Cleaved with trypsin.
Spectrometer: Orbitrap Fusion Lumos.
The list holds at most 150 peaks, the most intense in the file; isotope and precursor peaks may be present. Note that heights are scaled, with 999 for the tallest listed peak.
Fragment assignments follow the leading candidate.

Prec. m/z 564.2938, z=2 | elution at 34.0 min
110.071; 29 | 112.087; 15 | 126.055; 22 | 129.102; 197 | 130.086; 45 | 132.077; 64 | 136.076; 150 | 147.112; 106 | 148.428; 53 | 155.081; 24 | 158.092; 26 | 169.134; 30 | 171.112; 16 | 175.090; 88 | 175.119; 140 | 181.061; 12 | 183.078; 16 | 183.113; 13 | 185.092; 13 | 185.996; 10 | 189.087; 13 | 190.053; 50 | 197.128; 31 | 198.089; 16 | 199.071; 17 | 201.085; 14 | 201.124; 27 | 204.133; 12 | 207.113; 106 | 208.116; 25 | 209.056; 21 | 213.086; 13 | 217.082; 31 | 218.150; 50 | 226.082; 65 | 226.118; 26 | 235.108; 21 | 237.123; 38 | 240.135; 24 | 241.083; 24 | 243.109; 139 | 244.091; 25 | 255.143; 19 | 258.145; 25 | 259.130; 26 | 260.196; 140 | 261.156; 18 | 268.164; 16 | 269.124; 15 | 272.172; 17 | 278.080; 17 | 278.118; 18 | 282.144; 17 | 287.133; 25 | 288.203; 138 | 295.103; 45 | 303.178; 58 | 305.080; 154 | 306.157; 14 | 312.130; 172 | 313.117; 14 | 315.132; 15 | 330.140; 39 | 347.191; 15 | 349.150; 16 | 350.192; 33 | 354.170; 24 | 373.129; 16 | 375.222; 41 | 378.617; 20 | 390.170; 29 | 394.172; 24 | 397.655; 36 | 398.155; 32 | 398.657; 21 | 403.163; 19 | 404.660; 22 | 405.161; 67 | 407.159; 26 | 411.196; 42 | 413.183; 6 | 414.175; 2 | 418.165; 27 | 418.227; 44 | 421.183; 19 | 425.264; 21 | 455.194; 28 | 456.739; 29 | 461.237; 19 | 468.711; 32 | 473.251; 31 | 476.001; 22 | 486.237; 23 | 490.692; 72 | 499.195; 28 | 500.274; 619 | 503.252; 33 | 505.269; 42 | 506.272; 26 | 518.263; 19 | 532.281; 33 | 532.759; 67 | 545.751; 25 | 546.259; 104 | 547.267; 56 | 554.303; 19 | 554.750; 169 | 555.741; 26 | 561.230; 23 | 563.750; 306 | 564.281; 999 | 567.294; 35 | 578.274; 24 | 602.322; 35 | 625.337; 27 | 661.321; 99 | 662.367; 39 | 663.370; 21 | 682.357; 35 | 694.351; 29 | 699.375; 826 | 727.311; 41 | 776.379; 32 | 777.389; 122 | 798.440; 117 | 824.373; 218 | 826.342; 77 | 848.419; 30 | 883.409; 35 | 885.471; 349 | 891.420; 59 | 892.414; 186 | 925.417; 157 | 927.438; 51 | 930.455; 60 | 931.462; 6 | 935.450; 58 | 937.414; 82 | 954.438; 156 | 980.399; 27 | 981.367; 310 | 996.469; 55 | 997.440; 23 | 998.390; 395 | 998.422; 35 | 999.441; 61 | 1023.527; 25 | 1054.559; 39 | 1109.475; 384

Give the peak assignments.
ion	m/z
y6	699.375
y8	885.471
b3-H2O	312.130
y1	175.119
b2	243.109
y7	798.440
b2-NH3	226.082
b9-H2O	935.450
y2	303.178
b4-H2O	411.196
b3	330.140
y6-NH3	682.357
y5	602.322
y4	503.252
y6^2	350.192
b6	625.337
y1-NH3	158.092
y4-NH3	486.237
PVA internal	268.164
immonium R-NH3	112.087
b3-NH3	313.117

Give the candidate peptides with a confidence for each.
NQSVPVAEQR (99%)

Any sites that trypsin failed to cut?
Count: 0.

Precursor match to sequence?
Against the calculated m/z of 564.2938, the error is 0.0 ppm.

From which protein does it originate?
Probable arginine--tRNA ligase, mitochondrial (g.15439, A0A1B6GG27, Cuerna arida), residues 536 to 545.

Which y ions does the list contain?
y1, y2, y4, y5, y6, y7 and y8.